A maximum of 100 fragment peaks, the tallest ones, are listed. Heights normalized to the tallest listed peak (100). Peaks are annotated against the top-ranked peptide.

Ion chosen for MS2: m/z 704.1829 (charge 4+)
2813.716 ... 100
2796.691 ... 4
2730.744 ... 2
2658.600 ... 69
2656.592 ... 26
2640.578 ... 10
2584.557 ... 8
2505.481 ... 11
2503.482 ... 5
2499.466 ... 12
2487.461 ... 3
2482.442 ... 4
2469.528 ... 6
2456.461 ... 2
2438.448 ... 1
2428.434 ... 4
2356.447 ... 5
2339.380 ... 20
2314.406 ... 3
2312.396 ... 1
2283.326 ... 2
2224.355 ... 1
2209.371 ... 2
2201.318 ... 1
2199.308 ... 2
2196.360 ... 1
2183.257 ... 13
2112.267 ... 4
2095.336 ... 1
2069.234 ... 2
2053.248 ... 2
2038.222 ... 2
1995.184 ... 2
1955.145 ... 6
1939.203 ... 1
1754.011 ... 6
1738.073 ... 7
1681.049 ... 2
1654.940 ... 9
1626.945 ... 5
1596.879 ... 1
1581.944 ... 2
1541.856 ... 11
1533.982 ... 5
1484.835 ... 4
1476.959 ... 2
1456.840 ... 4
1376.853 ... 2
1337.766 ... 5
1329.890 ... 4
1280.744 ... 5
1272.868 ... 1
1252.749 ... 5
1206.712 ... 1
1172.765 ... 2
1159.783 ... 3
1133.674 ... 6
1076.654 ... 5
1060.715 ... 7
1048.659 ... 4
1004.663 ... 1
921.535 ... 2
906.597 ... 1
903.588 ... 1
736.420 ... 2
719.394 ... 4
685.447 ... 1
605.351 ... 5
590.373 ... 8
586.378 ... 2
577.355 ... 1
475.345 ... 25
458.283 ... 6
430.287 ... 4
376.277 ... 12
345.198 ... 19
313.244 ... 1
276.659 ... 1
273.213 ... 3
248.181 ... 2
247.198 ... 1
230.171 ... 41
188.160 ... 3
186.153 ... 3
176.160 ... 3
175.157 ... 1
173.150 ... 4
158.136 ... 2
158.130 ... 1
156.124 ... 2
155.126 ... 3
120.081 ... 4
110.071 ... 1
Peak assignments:
m/z 120.081: Imm-F
m/z 230.171: tag ion
m/z 345.198: b1
m/z 376.277: y1
m/z 430.287: a2
m/z 458.283: b2
m/z 475.345: y2
m/z 577.355: a3
m/z 586.378: internal-K(+229.16)LD
m/z 590.373: y3
m/z 605.351: b3
m/z 685.447: y4-H2O
m/z 719.394: b4
m/z 1048.659: a5
m/z 1060.715: y5
m/z 1076.654: b5
m/z 1133.674: b6
m/z 1159.783: y6
m/z 1252.749: a7
m/z 1272.868: y7
m/z 1280.744: b7
m/z 1329.890: y8
m/z 1337.766: b8
m/z 1456.840: a9
m/z 1476.959: y9
m/z 1484.835: b9
m/z 1533.982: y10
m/z 1541.856: b10
m/z 1626.945: a11
m/z 1654.940: b11
m/z 1681.049: y11
m/z 1738.073: y12
m/z 1754.011: b12
m/z 2095.336: y13
m/z 2196.360: a14
m/z 2209.371: y14
m/z 2224.355: b14
m/z 2339.380: b15
m/z 2356.447: y15
m/z 2438.448: b16
m/z 2469.528: y16
m/z 2813.716: parent
Match: (+229.16)-DIFNK(+229.16)GFGFGLVK(+229.16)LDVK(+229.16) [near certain]
Error: -0.1 ppm
Explained intensity: 60%
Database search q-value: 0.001
Protein: Non-selective voltage-gated ion channel VDAC2 (VDAC2, P45880)
Location: 27-43
Protein's organism: Homo sapiens

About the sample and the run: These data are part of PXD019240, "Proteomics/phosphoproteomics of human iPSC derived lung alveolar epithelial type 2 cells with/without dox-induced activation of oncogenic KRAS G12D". Sample source (organism): Homo sapiens. Conditions of this sample: strain: iPSC line with NKX2-1 GFP and SFTPC tdTomato reporters; material: iPSC-derived alveolar epithelial type 2 cells; genotype: doxycycline-inducible KRAS G12D in AAVS1; extract: whole proteome; tmt mix: doxycycline vs vehicle. Enzymatic digestion was performed using trypsin. Mass spectrometer: Q Exactive HF-X. Peaks come from MaxQuant's processed lists, in which most multiply charged fragments are given as 1+.